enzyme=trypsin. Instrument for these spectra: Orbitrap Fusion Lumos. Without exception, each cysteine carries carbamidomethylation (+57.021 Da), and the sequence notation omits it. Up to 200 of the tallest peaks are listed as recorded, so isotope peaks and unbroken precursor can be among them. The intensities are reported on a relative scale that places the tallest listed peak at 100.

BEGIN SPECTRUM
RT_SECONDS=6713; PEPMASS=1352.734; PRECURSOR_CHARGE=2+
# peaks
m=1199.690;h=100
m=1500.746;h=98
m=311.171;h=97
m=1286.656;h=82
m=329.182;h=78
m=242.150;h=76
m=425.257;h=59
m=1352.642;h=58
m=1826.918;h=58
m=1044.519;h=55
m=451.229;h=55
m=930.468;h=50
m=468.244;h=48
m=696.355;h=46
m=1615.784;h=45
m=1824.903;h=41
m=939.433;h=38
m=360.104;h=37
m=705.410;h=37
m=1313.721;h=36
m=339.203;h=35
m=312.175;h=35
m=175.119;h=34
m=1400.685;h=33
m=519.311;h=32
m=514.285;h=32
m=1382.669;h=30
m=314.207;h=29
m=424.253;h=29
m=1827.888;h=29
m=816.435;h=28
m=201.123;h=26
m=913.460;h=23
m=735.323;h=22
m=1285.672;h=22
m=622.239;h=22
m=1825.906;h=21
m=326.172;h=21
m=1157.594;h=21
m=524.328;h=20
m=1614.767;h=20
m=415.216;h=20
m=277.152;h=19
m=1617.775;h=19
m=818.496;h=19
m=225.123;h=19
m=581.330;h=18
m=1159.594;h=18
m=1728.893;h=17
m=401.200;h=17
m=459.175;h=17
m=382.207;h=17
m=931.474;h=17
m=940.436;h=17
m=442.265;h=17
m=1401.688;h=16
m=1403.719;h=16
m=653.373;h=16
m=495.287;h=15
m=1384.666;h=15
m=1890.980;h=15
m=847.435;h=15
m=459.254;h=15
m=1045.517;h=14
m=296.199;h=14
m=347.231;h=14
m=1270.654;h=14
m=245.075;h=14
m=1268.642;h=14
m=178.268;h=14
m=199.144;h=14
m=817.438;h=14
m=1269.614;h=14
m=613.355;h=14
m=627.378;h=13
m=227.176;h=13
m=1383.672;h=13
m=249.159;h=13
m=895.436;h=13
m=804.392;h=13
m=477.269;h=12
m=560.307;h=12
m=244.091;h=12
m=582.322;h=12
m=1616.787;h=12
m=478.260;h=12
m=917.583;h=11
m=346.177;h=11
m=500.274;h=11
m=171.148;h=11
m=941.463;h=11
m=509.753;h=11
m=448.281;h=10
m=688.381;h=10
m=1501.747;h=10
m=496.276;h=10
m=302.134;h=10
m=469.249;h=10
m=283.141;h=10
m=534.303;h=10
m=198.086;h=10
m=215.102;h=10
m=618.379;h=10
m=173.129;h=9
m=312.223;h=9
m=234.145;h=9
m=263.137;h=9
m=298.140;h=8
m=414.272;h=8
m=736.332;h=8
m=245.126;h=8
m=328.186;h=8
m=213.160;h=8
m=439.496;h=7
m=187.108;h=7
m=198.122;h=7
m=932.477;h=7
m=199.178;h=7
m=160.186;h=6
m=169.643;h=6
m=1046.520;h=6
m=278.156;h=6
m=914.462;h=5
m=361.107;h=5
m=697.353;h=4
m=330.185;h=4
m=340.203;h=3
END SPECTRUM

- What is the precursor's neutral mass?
  2703.453 Da. Working: subtract the proton mass 1.00728 from the m/z, then multiply by 2.

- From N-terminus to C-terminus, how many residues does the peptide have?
  Residue count: 26.

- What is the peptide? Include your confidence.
  VVLSDVLSYAACLNPGQVISVATLSK
Certainty: 99%
Alternatives: none

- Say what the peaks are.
  m/z 171.148: a2
m/z 199.144: b2
m/z 234.145: y2
m/z 312.223: b3
m/z 347.231: y3
m/z 448.281: y4
m/z 496.276: b5-H2O
m/z 514.285: b5
m/z 519.311: y5
m/z 613.355: b6
m/z 618.379: y6
m/z 688.381: y7-NH3
m/z 705.410: y7
m/z 818.496: y8
m/z 917.583: y9
m/z 1199.690: y12
m/z 1313.721: y13
m/z 1728.893: y17
Looks chimeric with: LQSILYVDEDIPQLELDNEPIDVDQLNNYEVLHR (3+), giving y1 175.119, b2 242.150, y2 312.175, b3 329.182, y3 425.257, b4 442.265, y4 524.328, y5 653.373, y6 816.435, y8 1044.519, y11 1400.685